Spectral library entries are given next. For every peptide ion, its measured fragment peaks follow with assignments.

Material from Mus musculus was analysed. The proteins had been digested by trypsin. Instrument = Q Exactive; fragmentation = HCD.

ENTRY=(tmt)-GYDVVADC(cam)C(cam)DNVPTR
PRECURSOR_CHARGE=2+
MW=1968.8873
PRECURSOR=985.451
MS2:
110.072 = 0.37
115.256 = 0.06
133.043 = 0.09 imm C(cam)
136.076 = 0.05 imm Y
140.234 = 0.06
154.325 = 0.05
158.093 = 0.07 y1-NH3
173.150 = 0.05
175.119 = 0.40 y1
183.150 = 0.07
183.692 = 0.05
186.153 = 0.05
188.160 = 0.09
201.234 = 0.05
230.077 = 0.06
230.170 = 0.96 intact tag
253.812 = 0.05
287.192 = 0.09 b1
298.095 = 0.06
336.993 = 0.06
339.235 = 0.21
356.193 = 0.11 y3-NH3
359.215 = 0.06
367.230 = 0.60
373.220 = 0.07 y3
376.276 = 0.08
422.260 = 0.19 a2
450.255 = 0.09 b2
480.314 = 0.69
524.952 = 0.06
528.242 = 0.10
545.232 = 0.06
545.270 = 0.27
565.282 = 1.00 b3
579.382 = 0.38
586.333 = 0.47 y5
664.351 = 0.33 b4
701.872 = 0.07
718.275 = 0.07
755.404 = 0.37
763.422 = 0.10 b5
815.397 = 0.07
853.458 = 0.07
949.481 = 0.19 b7
1021.418 = 0.26 y8
1047.520 = 0.07
1207.478 = 0.07 y10
1385.575 = 0.08
1406.626 = 0.07
1449.237 = 0.07
1695.433 = 0.08
1827.455 = 0.07
$$$$
Confidence: secure, 99%